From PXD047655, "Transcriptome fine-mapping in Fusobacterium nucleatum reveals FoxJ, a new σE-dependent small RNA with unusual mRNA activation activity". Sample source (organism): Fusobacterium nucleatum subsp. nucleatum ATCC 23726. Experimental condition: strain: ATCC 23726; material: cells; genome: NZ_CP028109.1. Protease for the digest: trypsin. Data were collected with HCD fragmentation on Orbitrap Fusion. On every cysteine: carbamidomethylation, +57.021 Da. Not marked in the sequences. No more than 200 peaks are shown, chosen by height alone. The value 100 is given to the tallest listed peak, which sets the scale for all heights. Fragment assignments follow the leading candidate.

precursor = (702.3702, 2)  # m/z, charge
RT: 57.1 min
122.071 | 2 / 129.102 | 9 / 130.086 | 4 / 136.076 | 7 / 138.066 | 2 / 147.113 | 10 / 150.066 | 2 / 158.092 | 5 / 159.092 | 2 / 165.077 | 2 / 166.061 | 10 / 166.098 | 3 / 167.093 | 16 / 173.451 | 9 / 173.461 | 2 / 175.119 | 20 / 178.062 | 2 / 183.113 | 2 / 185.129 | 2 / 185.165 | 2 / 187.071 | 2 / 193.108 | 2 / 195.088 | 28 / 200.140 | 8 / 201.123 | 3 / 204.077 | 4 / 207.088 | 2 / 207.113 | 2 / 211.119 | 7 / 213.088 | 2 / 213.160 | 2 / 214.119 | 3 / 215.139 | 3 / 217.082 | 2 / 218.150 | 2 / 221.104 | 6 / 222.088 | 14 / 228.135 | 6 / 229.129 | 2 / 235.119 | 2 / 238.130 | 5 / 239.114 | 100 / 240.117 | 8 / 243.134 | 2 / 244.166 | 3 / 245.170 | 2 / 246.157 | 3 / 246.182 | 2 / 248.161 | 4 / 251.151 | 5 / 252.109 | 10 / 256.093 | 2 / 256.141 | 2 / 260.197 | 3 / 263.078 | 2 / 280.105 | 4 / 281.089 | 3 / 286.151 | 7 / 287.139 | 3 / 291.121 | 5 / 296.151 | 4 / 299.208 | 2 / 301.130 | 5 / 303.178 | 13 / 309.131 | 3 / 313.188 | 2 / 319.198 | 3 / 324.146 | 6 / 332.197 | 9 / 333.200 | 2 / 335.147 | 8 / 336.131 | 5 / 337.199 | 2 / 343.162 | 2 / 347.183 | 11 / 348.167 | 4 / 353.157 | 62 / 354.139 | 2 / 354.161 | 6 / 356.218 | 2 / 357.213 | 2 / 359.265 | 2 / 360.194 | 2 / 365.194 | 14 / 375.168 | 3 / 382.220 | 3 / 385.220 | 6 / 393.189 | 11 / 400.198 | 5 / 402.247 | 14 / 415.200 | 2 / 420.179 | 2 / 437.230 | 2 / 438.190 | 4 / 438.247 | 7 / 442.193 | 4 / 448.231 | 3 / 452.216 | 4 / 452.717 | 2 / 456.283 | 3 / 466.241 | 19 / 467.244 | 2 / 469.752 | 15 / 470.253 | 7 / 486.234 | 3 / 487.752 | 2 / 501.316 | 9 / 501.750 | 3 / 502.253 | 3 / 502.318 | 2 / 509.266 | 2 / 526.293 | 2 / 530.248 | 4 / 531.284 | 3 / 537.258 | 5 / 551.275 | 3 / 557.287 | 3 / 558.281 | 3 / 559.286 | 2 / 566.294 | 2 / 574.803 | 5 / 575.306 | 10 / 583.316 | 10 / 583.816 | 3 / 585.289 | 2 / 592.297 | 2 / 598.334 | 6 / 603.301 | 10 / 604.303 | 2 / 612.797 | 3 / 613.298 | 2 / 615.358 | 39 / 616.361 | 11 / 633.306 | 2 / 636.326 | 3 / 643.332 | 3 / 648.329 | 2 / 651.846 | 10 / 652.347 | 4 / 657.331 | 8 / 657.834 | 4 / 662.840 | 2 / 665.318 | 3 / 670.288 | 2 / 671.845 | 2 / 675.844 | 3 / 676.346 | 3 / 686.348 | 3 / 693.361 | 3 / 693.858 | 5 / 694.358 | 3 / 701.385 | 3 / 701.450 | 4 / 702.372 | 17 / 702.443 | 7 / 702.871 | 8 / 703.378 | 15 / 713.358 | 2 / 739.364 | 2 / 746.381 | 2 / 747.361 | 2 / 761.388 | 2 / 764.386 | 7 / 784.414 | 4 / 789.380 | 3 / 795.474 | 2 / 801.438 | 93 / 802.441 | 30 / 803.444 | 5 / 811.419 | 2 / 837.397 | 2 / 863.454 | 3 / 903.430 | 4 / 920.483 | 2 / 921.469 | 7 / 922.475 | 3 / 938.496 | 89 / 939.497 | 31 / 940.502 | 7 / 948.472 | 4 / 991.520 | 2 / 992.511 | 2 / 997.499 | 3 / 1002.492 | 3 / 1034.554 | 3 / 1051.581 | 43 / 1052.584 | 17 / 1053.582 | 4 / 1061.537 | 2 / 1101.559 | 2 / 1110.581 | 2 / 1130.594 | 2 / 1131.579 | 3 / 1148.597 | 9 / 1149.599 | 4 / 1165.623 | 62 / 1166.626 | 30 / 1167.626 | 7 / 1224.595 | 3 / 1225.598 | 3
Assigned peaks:
ion	m/z
y1	175.119
y2	246.157
y3	303.178
y4	402.247
y5	501.316
y6	615.358
y7	801.438
y8	938.496
y8 2+	469.752
y9	1051.581
y9 2+	526.293
y10	1165.623
y10 2+	583.316
y11 2+	651.846
b2	239.114
b3	353.157
b4	466.241
b5	603.301
b6	789.380
b7	903.430
b7 2+	452.216
b8	1002.492
b8 2+	501.750
b9	1101.559
y1-NH3	158.092
y2-NH3	229.129
y3-NH3	286.151
y4-NH3	385.220
y6-NH3	598.334
y7-NH3	784.414
y8-NH3	921.469
y9-NH3	1034.554
y10-NH3	1148.597
y10-NH3 2+	574.803
y11-NH3 2+	643.332
b2-H2O	221.104
b3-H2O	335.147
b3-NH3	336.131
b4-H2O	448.231
b5-H2O	585.289
a2	211.119
a4	438.247
a5	575.306
a6	761.388
parent-H2O 2+	693.361
parent-NH3 2+	693.858
parent 2+	702.372
NL-CO internal	200.140
NV internal	214.119
NL internal	228.135
LH internal	251.151
HN internal	252.109
HW-CO internal	296.151
WN internal	301.130
NVV internal	313.188
HW internal	324.146
HNL internal	365.194
WNV internal	400.198
LHW internal	437.230
HWN internal	438.190
HNLH internal	502.253
HWNV internal	537.258
NLHW internal	551.275
imm(W)	159.092
b2 isotope	240.117
b3 isotope	354.161
b7 2+ isotope	452.717
b4 isotope	467.244
y8 2+ isotope	470.253
y5 isotope	502.318
y10 2+ isotope	583.816
b5 isotope	604.303
y6 isotope	616.361
y11 2+ isotope	652.347
parent-NH3 2+ isotope	694.358
parent 2+ isotope	702.871
y7 isotope	802.441
y7 2nd isotope	803.444
y8-NH3 isotope	922.475
y8 isotope	939.497
y8 2nd isotope	940.502
y9 isotope	1052.584
y9 2nd isotope	1053.582
y10-NH3 isotope	1149.599
y10 isotope	1166.626
y10 2nd isotope	1167.626
Best candidate: THNLHWNVVGAR (prob. 99%)
Modifications: none
Monoisotopic mass: 1402.7218 Da
Explained intensity: 72%
Protein's organism: Fusobacterium nucleatum